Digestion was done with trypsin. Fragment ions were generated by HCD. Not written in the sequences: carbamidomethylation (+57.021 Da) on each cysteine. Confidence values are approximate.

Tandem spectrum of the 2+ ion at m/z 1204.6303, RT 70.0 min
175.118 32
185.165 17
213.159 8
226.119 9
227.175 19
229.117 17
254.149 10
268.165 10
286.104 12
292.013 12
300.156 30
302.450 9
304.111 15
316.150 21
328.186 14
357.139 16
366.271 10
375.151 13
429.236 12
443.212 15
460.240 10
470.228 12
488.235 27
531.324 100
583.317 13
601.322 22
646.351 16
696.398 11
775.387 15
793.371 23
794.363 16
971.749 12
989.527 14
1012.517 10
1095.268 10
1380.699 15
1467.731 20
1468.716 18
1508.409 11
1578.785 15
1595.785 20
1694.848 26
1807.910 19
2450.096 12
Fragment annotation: y1 at 175.118 | y5 at 531.324 | y6 at 646.351 | y7 at 775.387 | y9 at 989.527 | y12 at 1380.699 | y13 at 1467.731 | y14 at 1595.785 | y15 at 1694.848 | b4 at 375.151 | b5 at 488.235 | b6 at 601.322 | b4-H2O at 357.139 | b5-H2O at 470.228 | b7-H2O at 696.398 | a5 at 460.240 | internal LV-CO at 185.165 | internal LV at 213.159 | internal LL at 227.175 | internal DL at 229.117 | internal TSD-H2O at 286.104 | internal TSD at 304.111 | internal SDL at 316.150 | internal SDLL at 429.236
Putative IDs:
1. ATSDLLLVQSDLYTLEDGSVIR, probability 0.99
Formula: C105H174N26O38
Theoretical neutral mass: 2407.2482 Da
Error: -0.9 ppm
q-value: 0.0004
Measured neutral mass: 2407.246 Da